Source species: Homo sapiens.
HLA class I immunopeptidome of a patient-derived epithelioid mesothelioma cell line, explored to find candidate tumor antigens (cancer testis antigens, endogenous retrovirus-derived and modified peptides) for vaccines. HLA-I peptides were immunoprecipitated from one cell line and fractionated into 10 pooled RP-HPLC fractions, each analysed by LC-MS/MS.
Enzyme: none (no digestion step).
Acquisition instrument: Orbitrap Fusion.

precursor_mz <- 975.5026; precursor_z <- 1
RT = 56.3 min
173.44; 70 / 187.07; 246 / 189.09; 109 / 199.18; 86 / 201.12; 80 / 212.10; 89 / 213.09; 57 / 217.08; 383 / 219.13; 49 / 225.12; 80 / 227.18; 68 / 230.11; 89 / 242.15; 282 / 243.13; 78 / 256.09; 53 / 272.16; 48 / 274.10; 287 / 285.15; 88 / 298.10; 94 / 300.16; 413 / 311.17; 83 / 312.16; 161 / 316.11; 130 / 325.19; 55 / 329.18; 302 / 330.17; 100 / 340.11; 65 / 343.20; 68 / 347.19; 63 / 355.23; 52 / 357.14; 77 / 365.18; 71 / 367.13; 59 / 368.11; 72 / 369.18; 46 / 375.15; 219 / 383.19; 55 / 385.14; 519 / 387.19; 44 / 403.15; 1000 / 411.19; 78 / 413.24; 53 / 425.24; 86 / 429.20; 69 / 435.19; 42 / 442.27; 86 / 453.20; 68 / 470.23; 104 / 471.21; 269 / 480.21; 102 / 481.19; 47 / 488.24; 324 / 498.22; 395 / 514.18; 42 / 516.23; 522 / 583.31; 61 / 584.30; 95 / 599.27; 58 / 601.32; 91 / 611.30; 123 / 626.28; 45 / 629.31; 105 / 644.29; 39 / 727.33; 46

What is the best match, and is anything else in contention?
1) SEGEIIQTV - 99%

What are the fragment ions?
403.15: b(4); 516.23: b(5); 385.14: b(4)-H2O; 300.16: int. GEI; 498.22: b(5)-H2O; 217.08: b(2); 488.24: a(5); 329.18: y(3)-H2O; 274.10: b(3); 242.15: int. IQ; 187.07: int. EG; 375.15: a(4); 316.11: int. EGE; 611.30: b(6)-H2O; 189.09: a(2); 629.31: b(6); 298.10: int. EGE-H2O; 601.32: a(6); 212.10: int. QT-H2O; 230.11: int. QT; 442.27: y(4)-H2O; 199.18: int. II-CO; 201.12: y(2)-H2O; 225.12: int. EI-H2O; 243.13: int. EI; 429.20: int. EGEI; 343.20: int. IQT; 227.18: int. II; 347.19: y(3); 325.19: int. IQT-H2O; 413.24: int. GEII; 355.23: int. IIQ; 219.13: y(2)

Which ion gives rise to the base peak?
m/z 403.15 = b(4); the first 4 residues (SEGE), charge 1+.

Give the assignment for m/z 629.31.
Assignment for m/z 629.31: b(6), i.e. the first 6 residues (SEGEII), charge 1+.

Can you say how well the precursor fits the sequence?
The calculated m/z is 975.4993, so the error is +3.4 ppm.

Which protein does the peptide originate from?
Protein SCAF11 (SCAF11, Q99590), residues 614 to 622.